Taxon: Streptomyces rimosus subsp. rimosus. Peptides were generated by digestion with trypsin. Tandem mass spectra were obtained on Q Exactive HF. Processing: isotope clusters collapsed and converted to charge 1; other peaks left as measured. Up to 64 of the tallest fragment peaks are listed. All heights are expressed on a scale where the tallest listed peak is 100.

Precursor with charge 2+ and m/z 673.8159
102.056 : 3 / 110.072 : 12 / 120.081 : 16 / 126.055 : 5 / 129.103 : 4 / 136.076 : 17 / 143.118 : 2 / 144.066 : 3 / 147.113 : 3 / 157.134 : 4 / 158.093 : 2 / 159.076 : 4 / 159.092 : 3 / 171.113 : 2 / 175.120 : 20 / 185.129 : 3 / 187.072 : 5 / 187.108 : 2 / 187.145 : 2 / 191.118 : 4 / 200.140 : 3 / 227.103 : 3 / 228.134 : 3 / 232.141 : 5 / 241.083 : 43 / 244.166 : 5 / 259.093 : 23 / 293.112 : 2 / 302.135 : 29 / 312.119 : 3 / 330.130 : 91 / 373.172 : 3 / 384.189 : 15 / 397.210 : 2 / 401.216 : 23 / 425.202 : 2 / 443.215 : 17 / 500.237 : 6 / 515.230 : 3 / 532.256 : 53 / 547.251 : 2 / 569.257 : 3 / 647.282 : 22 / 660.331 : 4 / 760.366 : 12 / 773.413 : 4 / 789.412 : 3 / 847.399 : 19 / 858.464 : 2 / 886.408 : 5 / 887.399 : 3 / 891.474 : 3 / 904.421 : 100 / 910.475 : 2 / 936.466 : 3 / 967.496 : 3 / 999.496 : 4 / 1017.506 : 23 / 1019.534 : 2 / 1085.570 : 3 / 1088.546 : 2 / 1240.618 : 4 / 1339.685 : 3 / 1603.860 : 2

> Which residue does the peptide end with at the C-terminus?
The residue is arginine (R).

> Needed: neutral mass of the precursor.
The neutral mass is 1345.617 Da, from (m/z − 1.00728) × 2.

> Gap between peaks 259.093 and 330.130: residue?
The separation is 71.037, consistent with alanine (A) at residue mass 71.037.

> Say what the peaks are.
ion	m/z
immonium E	102.056
int. LG-CO	143.118
b1	144.066
int. AL-CO	157.134
y1-NH3	158.093
int. DA-CO	159.076
int. LG	171.113
y1	175.120
int. AL	185.129
int. DA	187.072
int. PE	227.103
b2-H2O	241.083
b2	259.093
a3	302.135
b3-H2O	312.119
b3	330.130
int. GSID	373.172
y3-NH3	384.189
y3	401.216
b4-H2O	425.202
b4	443.215
b5	500.237
y4-NH3	515.230
y4	532.256
b6-H2O	569.257
y5	647.282
y6	760.366
y7	847.399
y8-H2O	886.408
y8-NH3	887.399
y8	904.421
y9-H2O	999.496
y9	1017.506
y10	1088.546

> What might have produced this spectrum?
(ac)-TDALGSIDMPER
Confidence in the match: 0.99